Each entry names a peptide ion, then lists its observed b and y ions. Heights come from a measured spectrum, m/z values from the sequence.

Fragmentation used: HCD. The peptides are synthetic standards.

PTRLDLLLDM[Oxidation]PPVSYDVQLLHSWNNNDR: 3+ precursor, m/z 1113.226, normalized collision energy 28
175.119 63 y1+
290.146 10 y2+
519.303 13 b9++
521.726 38 y8++
583.320 34 b5+
592.821 16 b10++
632.275 20 y5+
698.839 11 y11++
748.374 17 y12++
809.488 26 b7+
818.354 32 y6+
887.419 23 y14++
905.386 87 y7+
921.969 14 b16++
930.935 11 y15++
1035.532 17 b18++
1037.599 78 b9+
1042.445 100 y8+
1077.522 43 y18++
1151.039 13 y19++
1155.529 56 y9+
1184.634 48 b10+
1260.662 13 b22++
1268.613 20 y10+
1396.672 18 y11+
1495.740 14 y12+

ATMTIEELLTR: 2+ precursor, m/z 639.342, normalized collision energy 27
173.092 14 b2+
175.119 21 y1+
276.167 11 y2+
389.251 9 y3+
405.180 17 b4+
502.335 9 y4+
631.377 23 y5+
760.420 100 y6+
873.504 57 y7+
974.552 72 y8+
1105.592 26 y9+

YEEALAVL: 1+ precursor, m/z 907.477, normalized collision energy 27
231.170 7 y2+
293.113 64 b2+
422.156 67 b3+
493.193 94 b4+
606.277 46 b5+
677.314 100 b6+
776.383 25 b7+

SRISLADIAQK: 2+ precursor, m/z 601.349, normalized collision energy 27
147.113 26 y1+
244.140 4 b2+
275.171 20 y2+
346.208 19 y3+
357.224 1 b3+
372.206 5 b7++
428.748 11 b8++
459.293 47 y4+
464.267 9 b9++
557.341 3 b5+
574.320 5 y5+
628.378 7 b6+
645.357 3 y6+
743.405 100 b7+
845.473 7 y8+
856.489 35 b8+
927.526 66 b9+
958.557 8 y9+
1055.584 46 b10+

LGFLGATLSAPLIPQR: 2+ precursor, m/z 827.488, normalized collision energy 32
171.113 11 b2+
175.119 21 y1+
318.181 52 b3+
400.230 100 y3+
513.314 8 y4+
559.324 8 b6+
723.451 72 y6+
794.488 35 y7+
881.520 98 y8+
994.604 37 y9+
1095.652 62 y10+
1166.689 23 y11+
1223.711 71 y12+
1336.795 9 y13+

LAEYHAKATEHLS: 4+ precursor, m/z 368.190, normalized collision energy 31
106.050 19 y1+
110.071 100 imm. H
185.128 13 b2+
219.134 22 y2+
293.645 2 y5++
314.171 2 b3+
331.842 3 y9+++
356.193 22 y3+
386.196 5 y10+++
393.211 3 y7++
417.875 2 b11+++
428.730 5 y8++
452.890 6 y12+++
485.235 4 y4+
497.259 34 y9++
578.791 26 y10++
586.283 11 y5+
626.309 3 b11++
643.312 12 y11++
657.320 13 y6+
785.415 11 y7+
856.452 18 y8+
993.511 1 y9+